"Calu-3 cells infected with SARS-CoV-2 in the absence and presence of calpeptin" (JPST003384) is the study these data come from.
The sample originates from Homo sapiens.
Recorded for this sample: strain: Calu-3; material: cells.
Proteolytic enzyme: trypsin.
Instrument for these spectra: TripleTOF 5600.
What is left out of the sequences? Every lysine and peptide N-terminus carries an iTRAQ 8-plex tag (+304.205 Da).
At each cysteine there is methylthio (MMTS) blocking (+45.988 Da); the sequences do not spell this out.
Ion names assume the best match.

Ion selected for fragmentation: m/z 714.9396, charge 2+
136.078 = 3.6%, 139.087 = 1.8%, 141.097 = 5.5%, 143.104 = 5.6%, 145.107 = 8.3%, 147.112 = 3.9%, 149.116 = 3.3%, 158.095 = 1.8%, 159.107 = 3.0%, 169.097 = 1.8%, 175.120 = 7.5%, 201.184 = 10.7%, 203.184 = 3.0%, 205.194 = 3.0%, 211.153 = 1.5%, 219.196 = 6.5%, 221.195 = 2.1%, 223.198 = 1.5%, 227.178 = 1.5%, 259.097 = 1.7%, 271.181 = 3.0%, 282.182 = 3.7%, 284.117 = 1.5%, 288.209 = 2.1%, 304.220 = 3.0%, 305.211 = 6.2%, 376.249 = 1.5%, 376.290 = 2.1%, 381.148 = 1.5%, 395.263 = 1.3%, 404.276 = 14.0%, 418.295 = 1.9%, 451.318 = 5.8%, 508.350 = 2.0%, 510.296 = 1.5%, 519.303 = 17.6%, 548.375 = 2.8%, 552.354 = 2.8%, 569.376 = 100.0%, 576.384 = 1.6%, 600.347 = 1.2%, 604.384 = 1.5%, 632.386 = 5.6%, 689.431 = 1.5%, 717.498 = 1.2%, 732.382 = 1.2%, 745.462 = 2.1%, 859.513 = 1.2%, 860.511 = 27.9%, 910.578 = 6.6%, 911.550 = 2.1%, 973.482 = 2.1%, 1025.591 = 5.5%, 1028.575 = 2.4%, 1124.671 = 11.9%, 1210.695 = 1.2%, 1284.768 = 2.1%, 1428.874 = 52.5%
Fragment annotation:
175.12,y1
569.38,y5
910.58,y8
1025.59,y9
404.28,b1
519.30,b2
632.39,b3
745.46,b4
860.51,b5
1028.58,b7
158.10,y1-NH3
271.18,y2-NH3
552.35,y5-NH3
376.29,a1
604.38,a3
169.10,internal-PA
395.26,internal-PALL
305.21,tag ion
Ranking:
1) VDILDPALLR | 99%
Intensity explained: 55% | Bond coverage: 7 of 9 | Precursor neutral mass: 1427.865 Da